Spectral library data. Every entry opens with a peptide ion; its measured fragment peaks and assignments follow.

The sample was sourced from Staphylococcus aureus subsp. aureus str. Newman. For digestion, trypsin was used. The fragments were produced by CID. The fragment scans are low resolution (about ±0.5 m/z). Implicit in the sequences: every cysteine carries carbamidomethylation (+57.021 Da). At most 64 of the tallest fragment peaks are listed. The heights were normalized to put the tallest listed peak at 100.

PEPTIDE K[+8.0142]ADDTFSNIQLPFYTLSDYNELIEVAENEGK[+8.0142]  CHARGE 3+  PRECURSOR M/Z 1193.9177
584.24 14 y5
655.42 26 y6
686.40 7 b6
754.41 20 y7
755.47 7
824.60 7
865.60 8 y8-H2O
866.68 12 b15-H2O 2+
883.43 56 y8
884.53 27 y8 M+1
966.81 13 y17 2+ or b17-H2O 2+
975.98 7
996.57 20 y9
997.58 11 y9 M+1
1000.56 18 b9
1033.52 12
1105.55 8
1109.73 15 y10
1128.67 12 b10
1129.57 7 b10 M+1
1161.46 30
1166.44 8
1170.46 100 y20 2+
1171.10 44
1171.93 10
1174.00 8
1180.52 7
1224.69 8 b11-NH3
1226.94 16 y21 2+
1236.92 19
1238.75 16 y11
1241.04 10
1241.75 65 b11
1242.67 35 b11 M+1
1243.68 9
1282.31 11
1284.07 7
1290.06 11
1291.51 10
1292.52 7
1293.34 21
1335.17 9
1340.85 27
1346.89 9
1349.09 11
1349.81 31
1352.79 19 y12
1353.69 11 y12 M+1
1396.76 7
1405.48 20
1408.18 8
1414.39 26
1415.46 7
1455.16 23
1464.01 56
1499.53 21
1516.91 11
1527.77 8
1563.97 9
1585.72 7
1621.12 9
1685.30 15 b29 2+
1717.93 22 y15
1718.99 11 y15 M+1
Est. probability: 99%

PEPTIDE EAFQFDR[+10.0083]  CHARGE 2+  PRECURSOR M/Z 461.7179
185.10 8 y1
199.15 5
227.15 4
231.06 8
275.25 5
276.11 34
283.78 8
288.03 6
300.14 24 y2
302.15 7
306.12 5
330.13 27 b3-H2O
347.22 9
353.16 21
361.65 35 y5 2+
363.90 9
369.19 7
377.96 11
391.46 11
394.80 12
416.26 12
420.47 10
425.93 11
429.31 9 y3-H2O
430.38 7
432.39 5
433.46 5
434.40 13
437.20 4
438.31 6
439.57 4
440.30 5
443.43 26
444.21 21
446.30 12
447.26 88 y3
449.04 6
449.88 6
450.94 6
452.61 100 parent-H2O 2+
469.82 4
483.58 7
489.23 5
515.33 24
516.31 6
521.68 22
557.32 5 y4-H2O
558.26 10 y4-NH3
562.56 6
574.06 5
575.28 25 y4
577.37 5
578.78 5
594.37 6
605.32 26 b5-H2O
627.47 6
628.43 16
629.47 6
634.72 5
696.51 9
710.46 5
722.31 12 y5
754.46 5
788.59 6
Est. probability: 99%

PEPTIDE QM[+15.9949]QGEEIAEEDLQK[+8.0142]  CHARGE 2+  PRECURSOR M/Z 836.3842
387.13 7
396.30 4 y3
444.25 7 b4-NH3
445.26 3 b4-NH3 M+1
452.38 3
511.42 8 y4
558.35 3
572.30 5 b5-H2O
573.32 11 b5-NH3
628.23 3
638.52 3
640.48 15 y5
648.19 3
663.28 3
684.31 3
685.39 4
698.84 5
701.30 4 b6-H2O
702.42 18 b6-NH3
751.44 4 y6-H2O
752.64 3
760.39 3
768.56 5
769.45 23 y6
772.49 5 y13 2+
786.82 3
791.87 3
792.68 3
795.46 40
796.07 5
797.31 4
800.55 4
801.46 3
802.51 4
803.78 3
804.62 5
805.76 3
810.14 4
814.43 8 b7-H2O
815.40 10 b7-NH3
816.30 4 b7-NH3 M+1
818.56 40
819.51 5
822.62 6 y7-H2O
827.43 100 parent-H2O 2+
828.27 4
840.63 4 y7
886.60 5
903.52 3 b8
952.76 3
953.68 22 y8
1014.64 3 b9-H2O
1032.57 3 b9
1064.70 3 y9-H2O
1082.70 25 y9
1161.67 3 b10
1211.76 4 y10
1258.81 9
1268.84 10 y11
1276.70 3 b11
1355.87 4
1379.82 6 y12-NH3
1396.90 8 y12
1499.75 3 b13-H2O
Est. probability: 99%

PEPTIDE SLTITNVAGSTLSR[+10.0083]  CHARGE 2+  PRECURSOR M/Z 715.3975
272.19 6 y2
283.12 5
284.17 10 b3-H2O
302.19 5 b3
385.21 5 y3
397.11 12
480.35 7
486.31 16 y4
498.27 6 b5-H2O
511.42 4
516.35 6 b5
529.33 5
553.42 7
564.95 4 y11 2+
573.39 17 y5
594.38 9
595.30 5
606.46 19 y12-H2O 2+
612.35 9 b6-H2O or y6-H2O
615.42 15 y12 2+
629.58 7
630.41 73 y6 or b6
641.60 4
676.55 8
677.53 5
680.39 5
683.43 8 y7-H2O
687.34 4
688.75 7
693.37 16
694.48 15
697.27 39
697.91 11
700.53 10
701.44 100 y7
702.28 4 y7 M+1
706.18 36 parent-H2O 2+
729.42 18 b7
732.41 7
733.46 6
764.38 9
765.44 8
782.50 19 b8-H2O or y8-H2O
783.55 7
800.50 38 y8
831.60 5
832.49 4
839.59 6 b9-H2O
857.53 7 b9
877.53 13
914.56 38 y9
926.56 5 b10-H2O
944.61 6 b10
958.83 4
976.62 7
998.68 4
1014.86 4
1015.60 55 y10
1117.65 7
1118.70 16
1119.52 4
1128.76 10 y11
1140.74 4 b12-H2O
1229.75 6 y12
Est. probability: 99%